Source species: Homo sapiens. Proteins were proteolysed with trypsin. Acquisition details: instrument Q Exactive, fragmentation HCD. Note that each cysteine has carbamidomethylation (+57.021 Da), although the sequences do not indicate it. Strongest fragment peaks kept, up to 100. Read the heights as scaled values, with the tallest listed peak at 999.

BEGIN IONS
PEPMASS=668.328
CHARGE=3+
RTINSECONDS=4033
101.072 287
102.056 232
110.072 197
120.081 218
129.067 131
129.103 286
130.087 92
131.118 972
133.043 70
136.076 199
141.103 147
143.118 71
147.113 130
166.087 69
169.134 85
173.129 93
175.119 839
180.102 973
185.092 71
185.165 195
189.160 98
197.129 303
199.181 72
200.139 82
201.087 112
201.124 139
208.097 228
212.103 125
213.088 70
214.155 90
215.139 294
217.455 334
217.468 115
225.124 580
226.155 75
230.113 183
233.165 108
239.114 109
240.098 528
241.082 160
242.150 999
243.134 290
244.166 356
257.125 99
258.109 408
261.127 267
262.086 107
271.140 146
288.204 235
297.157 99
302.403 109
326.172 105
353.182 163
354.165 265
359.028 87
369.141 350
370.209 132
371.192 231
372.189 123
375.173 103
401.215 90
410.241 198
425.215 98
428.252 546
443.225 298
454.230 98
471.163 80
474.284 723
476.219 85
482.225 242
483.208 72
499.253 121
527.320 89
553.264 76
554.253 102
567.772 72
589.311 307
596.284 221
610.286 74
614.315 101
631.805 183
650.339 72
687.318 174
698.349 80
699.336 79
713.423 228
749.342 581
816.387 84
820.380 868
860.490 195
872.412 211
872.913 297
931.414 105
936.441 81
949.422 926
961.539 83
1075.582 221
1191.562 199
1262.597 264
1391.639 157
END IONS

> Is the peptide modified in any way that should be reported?
Yes, the peptide is modified: a diglycine remnant of ubiquitin on K8.

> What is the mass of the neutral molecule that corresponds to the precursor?
Neutral mass: 2001.962 Da; formula: (m/z − 1.00728) × 3.

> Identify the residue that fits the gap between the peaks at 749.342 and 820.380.
Gap 71.038: alanine (A), residue mass 71.037.

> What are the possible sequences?
IQQEIEAK[+114.0429]EACDWLR [firm, 99%]

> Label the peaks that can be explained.
imm. Q at 101.072, imm. E at 102.056, imm. C(cam) at 133.043, y1 at 175.119, a2 at 214.155, b2-NH3 at 225.124, b2 at 242.150, y2 at 288.204, b3-NH3 at 353.182, b3 at 370.209, internal QEI at 371.192, y5(2+) at 375.173, internal EAK[+114.0429]-H2O at 425.215, internal EAK[+114.0429] at 443.225, y3 at 474.284, b4-NH3 at 482.225, b4 at 499.253, y4 at 589.311, y8(2+) at 596.284, y9(2+) at 631.805, y10-H2O(2+) at 687.318, y5 at 749.342, y6 at 820.380, y13-H2O(2+) at 872.412, y13-H2O(2+) 13C at 872.913, y7-H2O at 931.414, y14-H2O(2+) at 936.441, y7 at 949.422, y8 at 1191.562, y9 at 1262.597, y10 at 1391.639
Probably co-isolated: IM[+15.9949]NTFSVVPSPK, 2+, precursor 668.35. Ions: y1 at 147.113, y2 at 244.166, b2 at 261.127, y4 at 428.252, b4 at 476.219, y5 at 527.320, y7 at 713.423, y8 at 860.490, y9 at 961.539, y10 at 1075.582